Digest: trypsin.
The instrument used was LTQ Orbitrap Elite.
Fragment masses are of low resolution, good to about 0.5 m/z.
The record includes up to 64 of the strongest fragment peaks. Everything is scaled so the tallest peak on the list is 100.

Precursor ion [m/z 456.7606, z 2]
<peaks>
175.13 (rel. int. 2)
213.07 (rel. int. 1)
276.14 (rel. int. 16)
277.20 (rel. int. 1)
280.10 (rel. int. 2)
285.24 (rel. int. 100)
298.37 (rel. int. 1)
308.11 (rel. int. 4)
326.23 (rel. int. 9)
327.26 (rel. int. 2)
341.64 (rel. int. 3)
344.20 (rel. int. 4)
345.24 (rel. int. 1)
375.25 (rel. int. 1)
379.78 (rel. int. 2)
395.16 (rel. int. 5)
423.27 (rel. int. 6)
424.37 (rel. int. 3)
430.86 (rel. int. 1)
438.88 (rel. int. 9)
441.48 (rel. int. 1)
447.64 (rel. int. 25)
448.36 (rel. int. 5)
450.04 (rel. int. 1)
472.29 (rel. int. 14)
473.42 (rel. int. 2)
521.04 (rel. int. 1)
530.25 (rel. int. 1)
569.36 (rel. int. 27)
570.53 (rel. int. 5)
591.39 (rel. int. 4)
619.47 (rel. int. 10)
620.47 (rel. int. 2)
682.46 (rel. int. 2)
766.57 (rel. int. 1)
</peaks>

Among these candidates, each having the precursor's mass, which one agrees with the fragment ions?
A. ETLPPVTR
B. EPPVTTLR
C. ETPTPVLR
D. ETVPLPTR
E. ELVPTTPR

A, peptide ETLPPVTR.

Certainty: confident
Explained peaks: 285.24 [y5++], 569.36 [y5+], 447.64 [parent-H2O++], 276.14 [y2+], 472.29 [y4+], 619.47 [b6-H2O+], 326.23 [b3-H2O+], 423.27 [b4-H2O+], 570.53 [y5+ 13C], 344.20 [b3+], 341.64 [y6++], 175.13 [y1+], 473.42 [y4+ 13C], 620.47 [b6-H2O+ 13C], 375.25 [y3+]